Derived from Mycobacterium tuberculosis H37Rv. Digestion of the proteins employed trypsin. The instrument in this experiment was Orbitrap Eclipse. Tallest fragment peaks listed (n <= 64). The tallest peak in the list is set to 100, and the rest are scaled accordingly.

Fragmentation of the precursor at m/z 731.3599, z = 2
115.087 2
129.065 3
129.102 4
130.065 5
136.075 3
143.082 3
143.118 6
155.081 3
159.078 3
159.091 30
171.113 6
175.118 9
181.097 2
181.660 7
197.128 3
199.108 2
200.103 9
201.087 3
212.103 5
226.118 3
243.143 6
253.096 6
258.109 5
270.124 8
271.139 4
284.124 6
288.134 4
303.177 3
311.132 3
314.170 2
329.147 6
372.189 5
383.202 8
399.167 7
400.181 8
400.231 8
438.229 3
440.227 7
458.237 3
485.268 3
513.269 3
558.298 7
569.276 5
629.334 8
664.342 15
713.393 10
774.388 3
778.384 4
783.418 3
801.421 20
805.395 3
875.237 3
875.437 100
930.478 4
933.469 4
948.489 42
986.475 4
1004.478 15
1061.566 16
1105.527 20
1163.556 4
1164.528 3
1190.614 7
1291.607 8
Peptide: AVWTEPNPTYAGR [0.99]
Modified residues: none
Monoisotopic mass: 1460.7048 Da
Precursor mass error: +0.3 ppm
Explained intensity: 50%
Bonds covered: 8 of 12
Protein match: Conserved protein (Rv0791c, I6X9T8)
Position in protein: 177-189
Taxon: Mycobacterium tuberculosis
Measured neutral mass: 1460.705 Da
Fragment annotation:
internal AG: 129.065
imm(Y): 136.075
a(2)+: 143.118
imm(W): 159.091
b(2)+: 171.113
y(1)+: 175.118
internal PT-H2O: 181.097
internal PT: 199.108
internal PN: 212.103
internal WT-H2O: 270.124
internal WT: 288.134
y(3)+: 303.177
b(4)-H2O+: 440.227
b(4)+: 458.237
b(5)-H2O+: 569.276
y(6)+: 664.342
y(7)+: 778.384
y(8)+: 875.437
y(9)-H2O+: 986.475
y(9)+: 1004.478
y(10)+: 1105.527
y(11)+: 1291.607
Probable co-eluting peptide: AAGAEIFATAGTPQR/2 at m/z 730.88, with b(2)+ 143.082, b(3)+ 200.103, b(4)+ 271.139, b(5)+ 400.181, y(3)+ 400.231, b(6)+ 513.269, y(5)+ 558.298, y(6)+ 629.334, y(8)+ 801.421, y(9)+ 948.489, y(11)+ 1190.614